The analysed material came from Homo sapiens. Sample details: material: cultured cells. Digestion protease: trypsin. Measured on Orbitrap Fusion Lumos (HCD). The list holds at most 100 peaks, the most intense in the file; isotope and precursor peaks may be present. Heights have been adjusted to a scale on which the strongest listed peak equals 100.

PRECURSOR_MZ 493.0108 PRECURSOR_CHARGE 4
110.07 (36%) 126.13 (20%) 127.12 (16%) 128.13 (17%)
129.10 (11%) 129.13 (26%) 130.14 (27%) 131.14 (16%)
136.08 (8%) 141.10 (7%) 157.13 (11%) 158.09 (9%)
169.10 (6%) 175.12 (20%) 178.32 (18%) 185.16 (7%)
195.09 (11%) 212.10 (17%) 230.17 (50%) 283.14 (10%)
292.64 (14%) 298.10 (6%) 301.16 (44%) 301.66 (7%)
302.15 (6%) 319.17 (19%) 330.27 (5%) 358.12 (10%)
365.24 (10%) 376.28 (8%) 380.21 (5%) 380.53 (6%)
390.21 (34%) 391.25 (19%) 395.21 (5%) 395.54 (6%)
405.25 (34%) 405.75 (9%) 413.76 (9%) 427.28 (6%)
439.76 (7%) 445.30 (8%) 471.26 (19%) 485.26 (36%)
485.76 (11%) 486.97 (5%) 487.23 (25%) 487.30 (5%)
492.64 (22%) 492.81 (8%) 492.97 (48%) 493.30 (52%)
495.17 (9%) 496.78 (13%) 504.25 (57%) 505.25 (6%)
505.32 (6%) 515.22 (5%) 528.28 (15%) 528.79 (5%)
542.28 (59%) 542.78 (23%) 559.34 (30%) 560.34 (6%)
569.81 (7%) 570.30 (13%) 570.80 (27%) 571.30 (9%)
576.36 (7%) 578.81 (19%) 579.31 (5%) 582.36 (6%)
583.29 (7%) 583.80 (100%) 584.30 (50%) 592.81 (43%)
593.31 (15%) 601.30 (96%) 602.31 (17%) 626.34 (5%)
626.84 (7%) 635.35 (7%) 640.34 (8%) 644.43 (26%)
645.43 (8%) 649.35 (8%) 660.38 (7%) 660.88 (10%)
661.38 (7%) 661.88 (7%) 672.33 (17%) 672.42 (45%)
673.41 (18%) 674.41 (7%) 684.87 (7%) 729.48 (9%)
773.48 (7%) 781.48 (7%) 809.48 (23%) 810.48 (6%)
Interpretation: K[+229.1629]SNIHC[+57.0215]NTIAPNAGSR
Probability: 0.85
Runners-up: [+229.1629]-KSNIHC[+57.0215]NTIAPNAGSR [0.15]
Localization is not certain.
Modified residues: a TMT 6/10/11-plex tag on K1 and carbamidomethylation on C6 | Theoretical neutral mass: 1968.0162 Da | Matched intensity: 68% | Cleavages seen: 13 of 15 | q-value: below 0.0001 | Protein: Peroxisomal multifunctional enzyme type 2 (HSD17B4, P51659) | Observed mass: 1968.014 Da
Peaks accounted for (first sequence): 175.12: y1, 319.17: y3, 390.21: y4, 504.25: y5, 601.30: y6, 301.16: y6^2, 445.30: b2, 559.34: b3, 672.42: b4, 809.48: b5, 405.25: b5^2, 485.26: b6^2, 542.28: b7^2, 592.81: b8^2, 395.54: b8^3, 649.35: b9^2, 684.87: b10^2, 158.09: y1-NH3, 302.15: y3-NH3, 487.23: y5-NH3, 583.29: y6-H2O, 292.64: y6-NH3^2, 427.28: b2-H2O, 583.80: b8-H2O^2, 640.34: b9-H2O^2, 330.27: a1, 644.43: a4, 781.48: a5, 141.10: internal AP-CO, 169.10: internal AP, 212.10: internal PN, 283.14: internal APN, 298.10: internal HC[+57.0215], 110.07: imm(H), 230.17: tag ion, 126.13: reporter, 127.12: reporter, 128.13: reporter, 129.13: reporter, 130.14: reporter, 131.14: reporter, 301.66: y6^2+i, 405.75: b5^2+i, 485.76: b6^2+i, 505.25: y5+i, 542.78: b7^2+i, 584.30: b8-H2O^2+i, 593.31: b8^2+i, 602.31: y6+i, 645.43: a4+i, 810.48: b5+i